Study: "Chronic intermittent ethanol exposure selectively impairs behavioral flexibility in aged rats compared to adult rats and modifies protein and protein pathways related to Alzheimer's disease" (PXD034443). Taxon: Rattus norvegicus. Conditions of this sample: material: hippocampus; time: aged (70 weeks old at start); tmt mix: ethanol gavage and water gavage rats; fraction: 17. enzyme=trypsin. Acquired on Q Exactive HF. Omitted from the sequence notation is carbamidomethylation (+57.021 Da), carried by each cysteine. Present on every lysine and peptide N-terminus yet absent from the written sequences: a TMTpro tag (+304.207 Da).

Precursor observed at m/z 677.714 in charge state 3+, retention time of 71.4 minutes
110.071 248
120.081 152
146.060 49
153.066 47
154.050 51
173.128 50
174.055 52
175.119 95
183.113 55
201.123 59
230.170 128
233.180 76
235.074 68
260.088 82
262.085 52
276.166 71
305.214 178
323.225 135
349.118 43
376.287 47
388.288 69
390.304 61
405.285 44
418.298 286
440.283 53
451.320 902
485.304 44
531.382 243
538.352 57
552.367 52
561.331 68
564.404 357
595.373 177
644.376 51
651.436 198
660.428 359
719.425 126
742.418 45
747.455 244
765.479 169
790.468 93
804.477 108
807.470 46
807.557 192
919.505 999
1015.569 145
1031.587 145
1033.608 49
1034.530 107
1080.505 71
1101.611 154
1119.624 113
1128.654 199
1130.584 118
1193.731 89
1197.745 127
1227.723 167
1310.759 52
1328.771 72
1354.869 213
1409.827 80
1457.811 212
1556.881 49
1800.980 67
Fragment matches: y1 451.320, y2 564.404, y3 651.436, y4 765.479, b1 418.298, b2 531.382, b3 660.428, b4 747.455, b5 804.477, b6 919.505, b8 1119.624, b8-H2O 1101.611, a1 390.304, int(LS-CO) 173.128, int(LS-H2O) 183.113, int(LS) 201.123, int(SM[Oxidation]) 235.074, int(SGD) 260.088, int(M[Oxidation]N) 262.085, int(SM[Oxidation]N) 349.118, whole tag 305.214
Top candidate: LLESGDLSM[Oxidation]NSIK
Assignment confidence: firm
Chemical formula: C75[13C]14H153N17[15N]4O29S | Monoisotopic mass: 2030.1215 Da | Matched intensity: 53% | Bonds covered: 11 of 12 | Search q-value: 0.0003 | Precursor neutral mass: 2030.120 Da | Residues the ladder does not order: L7-S8